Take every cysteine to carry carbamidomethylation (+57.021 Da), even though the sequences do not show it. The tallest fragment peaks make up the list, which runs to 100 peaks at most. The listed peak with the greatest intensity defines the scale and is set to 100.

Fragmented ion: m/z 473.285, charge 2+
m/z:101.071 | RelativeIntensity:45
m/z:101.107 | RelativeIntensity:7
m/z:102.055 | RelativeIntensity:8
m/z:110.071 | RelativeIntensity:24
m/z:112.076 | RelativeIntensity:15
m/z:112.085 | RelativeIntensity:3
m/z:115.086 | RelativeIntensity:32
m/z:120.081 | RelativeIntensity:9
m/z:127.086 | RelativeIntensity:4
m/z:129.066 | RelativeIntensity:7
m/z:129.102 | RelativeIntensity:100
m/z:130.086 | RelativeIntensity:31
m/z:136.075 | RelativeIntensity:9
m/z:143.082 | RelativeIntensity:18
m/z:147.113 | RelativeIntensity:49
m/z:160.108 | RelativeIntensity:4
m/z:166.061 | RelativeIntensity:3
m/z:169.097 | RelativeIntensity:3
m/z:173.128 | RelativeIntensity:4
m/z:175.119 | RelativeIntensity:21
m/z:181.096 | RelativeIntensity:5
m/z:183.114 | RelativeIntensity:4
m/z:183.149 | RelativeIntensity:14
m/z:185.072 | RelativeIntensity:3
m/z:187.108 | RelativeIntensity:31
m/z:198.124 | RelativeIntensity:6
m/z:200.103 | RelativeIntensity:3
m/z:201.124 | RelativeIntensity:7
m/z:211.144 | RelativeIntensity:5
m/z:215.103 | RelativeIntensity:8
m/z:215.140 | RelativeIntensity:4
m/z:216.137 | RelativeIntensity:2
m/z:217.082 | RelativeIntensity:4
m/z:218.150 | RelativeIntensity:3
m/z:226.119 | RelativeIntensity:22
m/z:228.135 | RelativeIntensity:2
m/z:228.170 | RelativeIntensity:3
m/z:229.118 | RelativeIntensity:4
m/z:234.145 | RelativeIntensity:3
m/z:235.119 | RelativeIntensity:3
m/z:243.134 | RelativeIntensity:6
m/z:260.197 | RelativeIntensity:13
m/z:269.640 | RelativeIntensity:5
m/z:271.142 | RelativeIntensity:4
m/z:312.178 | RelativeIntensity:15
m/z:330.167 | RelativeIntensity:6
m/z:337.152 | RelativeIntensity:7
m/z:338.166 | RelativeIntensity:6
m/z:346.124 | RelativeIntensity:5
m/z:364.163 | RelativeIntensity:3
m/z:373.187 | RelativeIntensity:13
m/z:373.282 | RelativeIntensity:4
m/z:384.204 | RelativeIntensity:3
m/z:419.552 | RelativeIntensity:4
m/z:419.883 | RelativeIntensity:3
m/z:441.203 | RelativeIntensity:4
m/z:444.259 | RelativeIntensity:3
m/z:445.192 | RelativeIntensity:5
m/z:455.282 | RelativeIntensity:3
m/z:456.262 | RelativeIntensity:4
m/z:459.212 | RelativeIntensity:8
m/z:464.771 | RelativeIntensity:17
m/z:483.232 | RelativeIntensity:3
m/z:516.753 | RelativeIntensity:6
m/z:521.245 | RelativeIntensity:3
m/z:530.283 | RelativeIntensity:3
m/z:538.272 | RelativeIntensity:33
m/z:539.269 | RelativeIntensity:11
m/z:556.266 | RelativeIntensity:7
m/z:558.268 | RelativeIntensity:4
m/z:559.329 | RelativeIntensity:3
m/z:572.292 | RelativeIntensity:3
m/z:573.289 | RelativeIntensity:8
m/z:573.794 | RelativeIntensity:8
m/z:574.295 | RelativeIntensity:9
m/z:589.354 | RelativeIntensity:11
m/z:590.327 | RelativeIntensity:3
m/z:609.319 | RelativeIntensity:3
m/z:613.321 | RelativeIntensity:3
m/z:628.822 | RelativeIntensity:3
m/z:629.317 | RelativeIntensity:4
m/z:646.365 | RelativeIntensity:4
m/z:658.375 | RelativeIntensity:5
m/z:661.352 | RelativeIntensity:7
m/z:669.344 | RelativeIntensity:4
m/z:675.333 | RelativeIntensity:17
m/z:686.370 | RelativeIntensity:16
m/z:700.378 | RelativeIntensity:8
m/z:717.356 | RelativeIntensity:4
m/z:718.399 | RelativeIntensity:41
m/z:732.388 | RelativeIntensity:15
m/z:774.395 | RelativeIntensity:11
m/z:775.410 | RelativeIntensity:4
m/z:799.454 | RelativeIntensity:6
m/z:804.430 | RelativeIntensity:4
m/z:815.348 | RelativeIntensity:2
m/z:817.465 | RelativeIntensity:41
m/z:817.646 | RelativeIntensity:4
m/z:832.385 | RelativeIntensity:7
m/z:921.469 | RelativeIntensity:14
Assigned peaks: 147.113 is y1 +K, 260.197 is y2 +I, 373.282 is y3 +L, 589.354 is y5 +SE, 718.399 is y6 +E, 817.465 is y7 +V, 228.170 is b2 +KV, 573.289 is b5 +ESE, 686.370 is b6 +L, 799.454 is b7 +I, 129.102 is y1-H2O, 130.086 is y1-NH3, 211.144 is b2-NH3, 556.266 is b5-NH3, 669.344 is b6-NH3, 101.107 is a1, 658.375 is a6, 464.771 is prec-NH3^2+, 330.167 is internal-SEL, 346.124 is internal-ESE, 445.192 is internal-VESE, 459.212 is internal-ESEL, 102.055 is E immonium
Match: KVESELIK
P(correct): 99%
Formula: C42H76N10O14 | Explained intensity: 39% | Backbone bonds with an ion: 6 of 7 | Precursor neutral mass: 944.555 Da

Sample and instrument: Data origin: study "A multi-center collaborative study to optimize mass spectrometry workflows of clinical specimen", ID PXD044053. The sample is from Homo sapiens. The sample was digested using trypsin. Fragmentation by HCD.